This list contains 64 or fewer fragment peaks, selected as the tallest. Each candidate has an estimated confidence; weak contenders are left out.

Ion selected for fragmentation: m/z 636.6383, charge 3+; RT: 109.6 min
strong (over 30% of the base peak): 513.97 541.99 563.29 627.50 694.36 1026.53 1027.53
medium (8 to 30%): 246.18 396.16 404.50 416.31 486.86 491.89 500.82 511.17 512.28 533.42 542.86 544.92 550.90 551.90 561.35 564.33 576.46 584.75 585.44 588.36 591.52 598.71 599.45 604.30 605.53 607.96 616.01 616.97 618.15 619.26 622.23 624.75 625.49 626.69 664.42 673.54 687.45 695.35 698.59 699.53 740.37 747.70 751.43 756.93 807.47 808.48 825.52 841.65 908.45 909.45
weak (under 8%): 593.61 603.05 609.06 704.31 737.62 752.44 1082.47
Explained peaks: 416.31 (y4), 563.29 (y5 +F), 694.36 (y6 +M), 807.47 (y7 +I), 908.45 (y8 +T), 584.75 (y10^2 +PY), 756.93 (y13^2 +DKT), 825.52 (y14^2 +H), 396.16 (b3 +(pyro)-QFH), 511.17 (b4 +D), 740.37 (b6 +KT), 500.82 (b8^2 +PY), 607.96 (b10^2 +TI), 673.54 (b11^2 +M), 622.23 (b5-17), 564.33 (y5 13C), 695.35 (y6 13C), 808.48 (y7 13C), 909.45 (y8 13C)
What it could be:
1) (pyro)-QFHDKTPYTIMFGPDK (almost certain)
Molecular formula: C89H126N20O25S
Calculated mass: 1906.8924 Da
Mass error: +0.4 ppm
Backbone bonds with an ion: 9 of 15
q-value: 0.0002
Measured neutral mass: 1906.893 Da
Order not fixed by the main ion series: Q1-F2, K5-T6, P7-Y8, G13-K16

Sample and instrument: Origin (species): Magallana gigas. Experimental condition: material: gill mitochondria; extract: phosphoprotein-enriched mitochondrial proteins. Proteins were subjected to digestion with trypsin. Fragmentation method: CID. Low-resolution MS/MS; allow 0.5 m/z on fragment masses.